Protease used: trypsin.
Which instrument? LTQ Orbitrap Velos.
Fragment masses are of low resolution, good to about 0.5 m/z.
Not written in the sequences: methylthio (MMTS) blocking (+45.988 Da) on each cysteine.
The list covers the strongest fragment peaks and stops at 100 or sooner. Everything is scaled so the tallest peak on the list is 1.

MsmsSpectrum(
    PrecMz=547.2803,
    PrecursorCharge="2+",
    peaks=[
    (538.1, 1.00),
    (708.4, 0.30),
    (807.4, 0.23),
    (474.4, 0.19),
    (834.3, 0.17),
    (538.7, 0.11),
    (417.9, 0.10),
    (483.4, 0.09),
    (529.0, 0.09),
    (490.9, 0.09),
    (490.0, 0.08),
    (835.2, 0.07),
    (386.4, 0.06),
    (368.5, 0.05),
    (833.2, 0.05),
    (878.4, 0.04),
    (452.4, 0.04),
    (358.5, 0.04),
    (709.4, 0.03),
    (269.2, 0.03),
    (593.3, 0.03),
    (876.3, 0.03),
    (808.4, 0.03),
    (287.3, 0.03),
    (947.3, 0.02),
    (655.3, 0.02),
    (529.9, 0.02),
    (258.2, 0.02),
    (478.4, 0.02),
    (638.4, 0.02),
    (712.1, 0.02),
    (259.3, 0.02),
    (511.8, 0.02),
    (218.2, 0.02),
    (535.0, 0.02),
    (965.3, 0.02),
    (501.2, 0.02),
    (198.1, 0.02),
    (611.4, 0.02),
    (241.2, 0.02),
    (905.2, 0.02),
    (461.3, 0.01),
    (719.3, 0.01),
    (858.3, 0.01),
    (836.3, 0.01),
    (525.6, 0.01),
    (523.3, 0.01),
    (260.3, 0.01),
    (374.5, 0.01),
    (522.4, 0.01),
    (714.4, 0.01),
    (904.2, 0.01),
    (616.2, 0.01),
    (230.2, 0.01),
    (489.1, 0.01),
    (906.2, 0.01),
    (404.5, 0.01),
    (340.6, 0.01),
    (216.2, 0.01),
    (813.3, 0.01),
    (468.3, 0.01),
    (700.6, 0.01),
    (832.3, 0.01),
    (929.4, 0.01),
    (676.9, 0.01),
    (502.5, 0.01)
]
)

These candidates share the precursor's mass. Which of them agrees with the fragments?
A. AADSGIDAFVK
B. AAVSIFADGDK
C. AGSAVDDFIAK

The answer is AGSAVDDFIAK, option C. b and y ion matches: 4 for A, 3 for B and 17 for C.

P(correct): 99%
Peaks accounted for: 593.3 is y5 | 708.4 is y6 | 807.4 is y7 | 878.4 is y8 | 483.4 is y9^2 | 876.3 is b9 | 947.3 is b10 | 474.4 is y9-18^2 | 269.2 is b4-18 | 538.1 is precursor-18^2 | 709.4 is y6 M+1 | 808.4 is y7 M+1